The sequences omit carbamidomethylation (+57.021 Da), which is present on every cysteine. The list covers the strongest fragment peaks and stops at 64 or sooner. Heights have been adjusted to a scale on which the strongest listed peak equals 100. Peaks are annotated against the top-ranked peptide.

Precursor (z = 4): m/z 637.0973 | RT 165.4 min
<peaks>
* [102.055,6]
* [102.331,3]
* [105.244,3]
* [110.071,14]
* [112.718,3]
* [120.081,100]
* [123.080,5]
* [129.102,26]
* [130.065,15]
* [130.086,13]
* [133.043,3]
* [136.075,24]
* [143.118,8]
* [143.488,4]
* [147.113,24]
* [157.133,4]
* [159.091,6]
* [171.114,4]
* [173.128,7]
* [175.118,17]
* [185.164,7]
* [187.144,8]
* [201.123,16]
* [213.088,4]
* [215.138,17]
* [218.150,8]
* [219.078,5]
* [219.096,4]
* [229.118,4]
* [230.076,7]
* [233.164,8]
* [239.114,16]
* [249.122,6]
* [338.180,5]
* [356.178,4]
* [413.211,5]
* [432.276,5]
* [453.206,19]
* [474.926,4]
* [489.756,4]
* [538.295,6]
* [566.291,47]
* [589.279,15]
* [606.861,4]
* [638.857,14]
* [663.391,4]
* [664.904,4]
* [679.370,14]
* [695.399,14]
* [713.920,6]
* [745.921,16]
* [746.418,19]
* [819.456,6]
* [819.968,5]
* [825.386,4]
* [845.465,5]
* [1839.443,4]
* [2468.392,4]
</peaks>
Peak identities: 120.08 [F immonium], 566.29 [b5], 129.10 [y1-H2O], 147.11 [y1], 453.21 [b4], 746.42 [y13++ 13C], 215.14 [int. TL], 201.12 [y2-NH3], 745.92 [y13++], 239.11 [b2], 110.07 [H immonium], 638.86 [y11++], 695.40 [y12++], 679.37 [b6], 130.09 [y1-NH3], 218.15 [y2], 187.14 [int. TL-CO], 230.08 [int. ND], 102.06 [E immonium], 713.92 [y13-CH4SO++], 819.46 [y14++], 249.12 [int. FT], 538.30 [a5], 338.18 [b3], 432.28 [y4], 606.86 [y11-CH4SO++], 229.12 [int. DI]
Candidates, best first:
  THVDILNDFTLDVM[Oxidation]KELITLAK (99%)
Modified residues: oxidation on M14 | Elemental formula: C114H189N27O36S | Theoretical neutral mass: 2544.3509 Da | Protein match: Uridine 5'-monophosphate synthase (UMPS, P11172) | Position in protein: 282-303 | Observed mass: 2544.360 Da | Order not shown by the fragments: T1-H2, N7-D8, D12-I18, T19-L20

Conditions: Sample species: Homo sapiens. Sample details: strain: primary erythroid progenitor (CFU-E) cells; material: whole cell lysate; clinical group: healthy donor; treatment: unstimulated, growth factor deprived; method: label-free LC-MS/MS, Q Exactive. Enzyme used for proteolysis: trypsin. Fragmentation: HCD.